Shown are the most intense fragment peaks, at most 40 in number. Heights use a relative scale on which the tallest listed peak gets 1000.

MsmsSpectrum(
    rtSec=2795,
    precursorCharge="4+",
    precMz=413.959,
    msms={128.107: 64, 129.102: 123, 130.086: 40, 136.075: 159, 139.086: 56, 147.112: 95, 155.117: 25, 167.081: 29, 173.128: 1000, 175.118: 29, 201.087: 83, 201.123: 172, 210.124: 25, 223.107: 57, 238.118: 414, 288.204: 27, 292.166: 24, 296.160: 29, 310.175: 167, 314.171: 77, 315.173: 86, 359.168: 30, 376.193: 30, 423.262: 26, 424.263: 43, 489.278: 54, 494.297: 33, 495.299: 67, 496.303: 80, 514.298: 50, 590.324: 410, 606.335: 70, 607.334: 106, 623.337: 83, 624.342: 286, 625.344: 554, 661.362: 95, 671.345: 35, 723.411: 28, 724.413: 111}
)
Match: ASYSSQHGHLAPELR
P(correct): 60%
Other possibilities: anything else, probability 40%
Neutral mass: 1651.807 Da
Marked peaks: imm Y = 136.075 | y1 = 175.118 | y2 = 288.204 | y4 = 514.298

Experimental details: The sample originates from Mus musculus. Recorded for this sample: genotype: wild type. Cleavage enzyme: trypsin. For these measurements the instrument was Q Exactive Plus and fragmentation was done by HCD.